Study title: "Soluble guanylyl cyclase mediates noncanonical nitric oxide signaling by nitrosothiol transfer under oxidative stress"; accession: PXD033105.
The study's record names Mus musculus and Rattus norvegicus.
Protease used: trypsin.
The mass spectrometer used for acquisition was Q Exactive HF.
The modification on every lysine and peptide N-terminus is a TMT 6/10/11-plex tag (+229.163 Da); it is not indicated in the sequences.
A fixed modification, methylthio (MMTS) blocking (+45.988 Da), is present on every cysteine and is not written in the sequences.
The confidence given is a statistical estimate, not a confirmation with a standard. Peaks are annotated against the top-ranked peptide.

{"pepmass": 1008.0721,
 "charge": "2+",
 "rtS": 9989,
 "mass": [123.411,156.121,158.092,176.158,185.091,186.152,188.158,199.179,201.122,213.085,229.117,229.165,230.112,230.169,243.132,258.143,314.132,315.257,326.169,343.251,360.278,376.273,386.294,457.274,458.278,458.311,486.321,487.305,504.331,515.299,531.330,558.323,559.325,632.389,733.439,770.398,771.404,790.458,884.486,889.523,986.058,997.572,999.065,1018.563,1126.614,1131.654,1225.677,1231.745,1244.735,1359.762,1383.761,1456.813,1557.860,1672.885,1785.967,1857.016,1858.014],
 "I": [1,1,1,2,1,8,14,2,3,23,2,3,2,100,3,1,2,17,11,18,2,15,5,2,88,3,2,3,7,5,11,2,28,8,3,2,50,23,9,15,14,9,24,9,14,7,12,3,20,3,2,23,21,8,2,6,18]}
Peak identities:
  185.091 int PD-CO
  201.122 int DL-CO
  213.085 int PD
  229.117 int DL
  230.112 int TQ
  230.169 cleaved tag
  243.132 int LE
  258.143 int VGT
  314.132 int DTP
  315.257 a1
  326.169 int PDL
  343.251 b1
  376.273 y1
  458.278 b2
  486.321 y2-H2O
  487.305 y2-NH3
  504.331 y2
  531.330 a3
  559.325 b3
  632.389 y3
  733.439 y4
  771.404 b5
  790.458 y5
  884.486 b6
  889.523 y6
  997.572 b7
  999.065 precursor-H2O 2+
  1018.563 y7
  1126.614 b8
  1131.654 y8
  1225.677 b9
  1244.735 y9
  1359.762 y10
  1383.761 b11
  1456.813 y11
  1557.860 y12
  1672.885 y13
Assignment: LDTPDLLEVGTQQK, firm, 99%
PTMs: only the fixed ones
Molecular formula: C83[13C]8H153N19[15N]2O29
Calculated mass: 2014.1352 Da
Precursor mass error: -2.8 ppm
Intensity explained: 86%
Bond coverage: 13 of 13
Observed mass: 2014.130 Da
Stretches of unproven order: none